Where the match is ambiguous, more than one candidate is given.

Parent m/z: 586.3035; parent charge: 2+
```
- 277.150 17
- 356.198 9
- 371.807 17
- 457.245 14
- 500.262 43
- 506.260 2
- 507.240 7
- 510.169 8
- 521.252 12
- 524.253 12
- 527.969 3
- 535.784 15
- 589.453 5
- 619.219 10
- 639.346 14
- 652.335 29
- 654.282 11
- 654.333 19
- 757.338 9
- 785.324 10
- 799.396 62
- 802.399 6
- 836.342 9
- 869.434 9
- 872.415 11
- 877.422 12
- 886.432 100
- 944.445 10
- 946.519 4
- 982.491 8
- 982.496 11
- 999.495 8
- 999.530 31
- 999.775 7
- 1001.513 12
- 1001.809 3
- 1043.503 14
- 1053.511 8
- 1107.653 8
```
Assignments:
* 652.335 = y5
* 799.396 = y6 +F
* 886.432 = y7 +S
* 999.530 = y8 +L
* 500.262 = y8²⁺
* 535.784 = y9²⁺ +A
* 982.491 = y8-NH3
* 1053.511 = y9-NH3
Sequence: TALSFFDDKK, probability 99%
Mods: none
Theoretical neutral mass: 1170.5921 Da
Error: +0.3 ppm
Explained intensity: 49%
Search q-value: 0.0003
Neutral mass: 1170.592 Da

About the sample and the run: The sample originates from Flavobacterium johnsoniae. Sample conditions: medium: CYE medium. The proteins had been digested by trypsin. Spectrometer: timsTOF Pro.